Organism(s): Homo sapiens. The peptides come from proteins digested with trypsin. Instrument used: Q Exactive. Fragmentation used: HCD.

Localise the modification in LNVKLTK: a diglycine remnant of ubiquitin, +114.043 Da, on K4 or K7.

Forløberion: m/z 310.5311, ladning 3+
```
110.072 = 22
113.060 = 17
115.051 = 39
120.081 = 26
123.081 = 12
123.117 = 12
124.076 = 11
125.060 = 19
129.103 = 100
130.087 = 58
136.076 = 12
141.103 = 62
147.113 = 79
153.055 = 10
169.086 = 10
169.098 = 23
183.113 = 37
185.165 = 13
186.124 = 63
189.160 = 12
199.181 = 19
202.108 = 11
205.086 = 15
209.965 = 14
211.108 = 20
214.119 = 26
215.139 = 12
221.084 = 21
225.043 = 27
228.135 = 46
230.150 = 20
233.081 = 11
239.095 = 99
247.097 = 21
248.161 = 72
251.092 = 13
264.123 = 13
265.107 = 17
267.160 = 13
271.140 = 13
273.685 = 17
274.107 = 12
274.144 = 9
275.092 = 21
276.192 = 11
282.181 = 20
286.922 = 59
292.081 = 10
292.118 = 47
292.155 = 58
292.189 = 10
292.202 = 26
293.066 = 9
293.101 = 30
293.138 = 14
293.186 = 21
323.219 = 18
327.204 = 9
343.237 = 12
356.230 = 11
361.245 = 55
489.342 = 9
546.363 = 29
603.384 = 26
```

Judged by y1 at 147.113, y2 at 248.161 and y3 at 361.245, the fit is to K4 and not to K7. The residue carrying it is K4: LNVK(+114.04)LTK.

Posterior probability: 99%
Labelled peaks: 129.103 [y1-H2O], 130.087 [y1-NH3], 147.113 [y1], 211.108 [b2-NH3], 228.135 [b2], 230.150 [y2-H2O], 248.161 [y2], 327.204 [b3], 343.237 [y3-H2O], 361.245 [y3], 603.384 [y4]